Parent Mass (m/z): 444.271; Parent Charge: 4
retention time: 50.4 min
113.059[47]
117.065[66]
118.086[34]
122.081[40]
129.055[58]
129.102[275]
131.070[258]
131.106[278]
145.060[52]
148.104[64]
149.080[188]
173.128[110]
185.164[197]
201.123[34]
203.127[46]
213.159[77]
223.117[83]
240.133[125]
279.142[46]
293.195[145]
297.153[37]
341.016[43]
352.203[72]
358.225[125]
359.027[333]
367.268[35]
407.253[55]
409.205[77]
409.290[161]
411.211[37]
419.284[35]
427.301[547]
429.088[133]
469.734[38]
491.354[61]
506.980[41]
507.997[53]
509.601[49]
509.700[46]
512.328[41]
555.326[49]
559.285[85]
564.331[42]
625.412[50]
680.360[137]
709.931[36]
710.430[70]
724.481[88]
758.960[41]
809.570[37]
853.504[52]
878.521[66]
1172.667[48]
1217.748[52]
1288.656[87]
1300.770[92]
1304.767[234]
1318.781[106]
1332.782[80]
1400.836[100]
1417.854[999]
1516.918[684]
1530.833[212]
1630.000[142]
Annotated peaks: a2 (117.065), y1 (118.086), b2 (145.060), b3-H2O (240.133), y6 (680.360), y14++ (758.960), y12 (1304.767), y13 (1417.854), y14 (1516.918), y15 (1630.000)
Candidate sequences:
#1 GSLVIVRAGKISFAEKV | 90%
Chemical formula: C81H140N22O22
Monoisotopic mass: 1773.0513 Da
Cleavages seen: 6 of 16
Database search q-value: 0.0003
Taxon: Bos taurus

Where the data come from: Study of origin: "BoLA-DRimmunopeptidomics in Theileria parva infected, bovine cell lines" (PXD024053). Sample origin: Bos taurus. A protease was not used on the sample before the peptides were measured.